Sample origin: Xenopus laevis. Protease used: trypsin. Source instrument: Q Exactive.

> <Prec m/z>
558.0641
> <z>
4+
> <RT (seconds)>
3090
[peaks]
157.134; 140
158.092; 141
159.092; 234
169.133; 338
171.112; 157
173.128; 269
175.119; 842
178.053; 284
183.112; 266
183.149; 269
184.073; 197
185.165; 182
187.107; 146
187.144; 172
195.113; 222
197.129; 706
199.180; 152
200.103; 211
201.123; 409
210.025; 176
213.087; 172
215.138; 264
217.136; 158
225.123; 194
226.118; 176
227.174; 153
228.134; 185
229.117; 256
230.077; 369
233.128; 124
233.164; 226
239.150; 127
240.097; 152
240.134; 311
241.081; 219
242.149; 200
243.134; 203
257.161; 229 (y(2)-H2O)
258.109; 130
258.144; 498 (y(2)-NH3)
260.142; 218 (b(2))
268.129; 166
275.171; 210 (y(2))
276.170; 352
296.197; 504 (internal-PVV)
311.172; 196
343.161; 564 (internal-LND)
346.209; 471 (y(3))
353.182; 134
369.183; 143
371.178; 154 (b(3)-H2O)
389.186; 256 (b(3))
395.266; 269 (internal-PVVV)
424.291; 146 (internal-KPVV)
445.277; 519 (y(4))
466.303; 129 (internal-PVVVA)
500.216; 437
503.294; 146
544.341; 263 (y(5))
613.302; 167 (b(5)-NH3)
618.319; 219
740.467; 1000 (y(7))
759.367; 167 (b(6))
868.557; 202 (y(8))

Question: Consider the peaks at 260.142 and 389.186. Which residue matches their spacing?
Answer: Gap of 129.044 observed, consistent with residue mass 129.043 for glutamate (E).

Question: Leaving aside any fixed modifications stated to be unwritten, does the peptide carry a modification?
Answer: No, none.

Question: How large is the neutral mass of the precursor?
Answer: 2228.227 Da, found by subtracting 1.00728 from the m/z and multiplying the difference by 4.

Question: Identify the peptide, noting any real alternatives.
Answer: {"MKELQELNDLFKPVVVAQK": "99%"}

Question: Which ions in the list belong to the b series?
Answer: b2, b3 and b6.

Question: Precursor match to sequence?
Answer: The calculated value is m/z 558.0632, and the resulting error is +1.5 ppm.

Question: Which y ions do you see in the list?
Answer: y2, y3, y4, y5, y7 and y8.